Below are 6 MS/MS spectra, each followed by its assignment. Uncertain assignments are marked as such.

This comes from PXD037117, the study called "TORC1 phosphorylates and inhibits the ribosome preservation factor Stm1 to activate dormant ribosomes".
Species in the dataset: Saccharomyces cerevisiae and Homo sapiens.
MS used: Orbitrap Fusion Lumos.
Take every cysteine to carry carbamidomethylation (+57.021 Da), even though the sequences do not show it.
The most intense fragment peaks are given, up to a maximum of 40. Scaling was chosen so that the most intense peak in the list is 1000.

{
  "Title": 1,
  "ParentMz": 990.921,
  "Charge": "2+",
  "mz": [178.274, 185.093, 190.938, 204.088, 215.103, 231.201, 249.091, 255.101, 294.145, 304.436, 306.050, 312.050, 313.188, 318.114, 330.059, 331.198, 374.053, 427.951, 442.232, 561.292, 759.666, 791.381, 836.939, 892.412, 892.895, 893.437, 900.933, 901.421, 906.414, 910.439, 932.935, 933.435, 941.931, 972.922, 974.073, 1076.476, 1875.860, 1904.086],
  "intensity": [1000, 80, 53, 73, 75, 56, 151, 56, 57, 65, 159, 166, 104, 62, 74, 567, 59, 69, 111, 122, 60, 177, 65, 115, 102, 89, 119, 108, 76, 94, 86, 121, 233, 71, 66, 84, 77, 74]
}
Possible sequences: no reliable match

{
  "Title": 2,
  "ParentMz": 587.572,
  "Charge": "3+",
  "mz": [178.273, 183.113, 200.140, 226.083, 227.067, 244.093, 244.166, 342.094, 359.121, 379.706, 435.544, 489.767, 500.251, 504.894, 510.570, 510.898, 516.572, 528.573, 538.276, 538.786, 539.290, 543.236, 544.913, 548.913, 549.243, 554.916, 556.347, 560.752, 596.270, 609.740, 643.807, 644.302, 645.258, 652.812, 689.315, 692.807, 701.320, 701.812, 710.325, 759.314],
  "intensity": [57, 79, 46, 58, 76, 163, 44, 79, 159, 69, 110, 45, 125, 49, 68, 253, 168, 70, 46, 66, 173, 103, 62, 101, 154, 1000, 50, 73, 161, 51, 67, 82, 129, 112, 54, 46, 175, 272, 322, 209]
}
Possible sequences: unknown

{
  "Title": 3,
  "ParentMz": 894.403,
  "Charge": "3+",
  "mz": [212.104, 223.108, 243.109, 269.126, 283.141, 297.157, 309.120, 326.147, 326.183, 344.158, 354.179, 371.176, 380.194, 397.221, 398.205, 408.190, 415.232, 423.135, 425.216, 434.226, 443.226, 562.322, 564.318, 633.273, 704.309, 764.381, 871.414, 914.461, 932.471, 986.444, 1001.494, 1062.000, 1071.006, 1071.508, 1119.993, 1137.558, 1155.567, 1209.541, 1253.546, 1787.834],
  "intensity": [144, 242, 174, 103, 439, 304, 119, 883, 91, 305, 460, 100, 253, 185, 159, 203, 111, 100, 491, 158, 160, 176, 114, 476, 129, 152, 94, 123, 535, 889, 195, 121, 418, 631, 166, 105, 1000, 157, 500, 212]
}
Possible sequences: unknown

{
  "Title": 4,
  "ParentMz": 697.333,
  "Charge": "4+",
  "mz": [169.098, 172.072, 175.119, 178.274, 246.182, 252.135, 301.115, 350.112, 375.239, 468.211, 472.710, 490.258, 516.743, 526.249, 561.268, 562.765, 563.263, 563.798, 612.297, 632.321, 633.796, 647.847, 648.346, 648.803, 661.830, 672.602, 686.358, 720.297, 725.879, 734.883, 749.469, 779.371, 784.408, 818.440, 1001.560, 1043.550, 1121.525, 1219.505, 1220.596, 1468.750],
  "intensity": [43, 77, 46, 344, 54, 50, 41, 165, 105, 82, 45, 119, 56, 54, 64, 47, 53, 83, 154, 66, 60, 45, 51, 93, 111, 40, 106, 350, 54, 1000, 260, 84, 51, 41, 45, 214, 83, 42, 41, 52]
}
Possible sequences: unassigned

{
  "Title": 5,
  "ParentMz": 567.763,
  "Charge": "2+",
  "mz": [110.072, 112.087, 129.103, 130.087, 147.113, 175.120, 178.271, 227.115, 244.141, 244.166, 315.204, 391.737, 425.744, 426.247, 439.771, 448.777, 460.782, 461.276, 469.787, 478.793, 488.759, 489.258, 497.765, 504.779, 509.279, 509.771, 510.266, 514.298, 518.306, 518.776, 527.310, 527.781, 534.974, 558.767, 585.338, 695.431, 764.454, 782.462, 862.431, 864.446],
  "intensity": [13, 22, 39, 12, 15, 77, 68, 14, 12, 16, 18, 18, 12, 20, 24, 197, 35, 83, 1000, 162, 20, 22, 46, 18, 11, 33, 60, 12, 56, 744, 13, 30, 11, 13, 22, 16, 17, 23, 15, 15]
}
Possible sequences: {"RSLS[+79.9663]IRS[+79.9663]R": "medium", "RS[+79.9663]LSIRS[+79.9663]R": "very low"}
These differ only in where the modification sits.
Fragment assignments for the leading candidate: y1 +R at 175.120 | b2 +RS at 244.141 | b2-NH3 at 227.115 | b4-H3PO4 at 426.247 | b6-H3PO4 at 695.431 | b7-H3PO4 at 862.431 | precursor-H3PO4^2 at 518.776 | precursor-H2O^2 at 558.767 | immonium R-NH3 at 112.087

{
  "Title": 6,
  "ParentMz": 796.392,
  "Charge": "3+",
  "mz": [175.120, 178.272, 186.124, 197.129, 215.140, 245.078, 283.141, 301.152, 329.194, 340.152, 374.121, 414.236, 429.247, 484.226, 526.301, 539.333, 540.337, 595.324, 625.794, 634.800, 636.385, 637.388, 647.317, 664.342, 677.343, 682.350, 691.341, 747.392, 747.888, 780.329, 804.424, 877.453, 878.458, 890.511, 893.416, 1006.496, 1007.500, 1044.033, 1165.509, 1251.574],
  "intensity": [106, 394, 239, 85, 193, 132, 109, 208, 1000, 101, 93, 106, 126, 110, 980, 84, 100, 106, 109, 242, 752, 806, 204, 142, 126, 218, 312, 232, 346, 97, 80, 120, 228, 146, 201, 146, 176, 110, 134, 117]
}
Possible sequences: unknown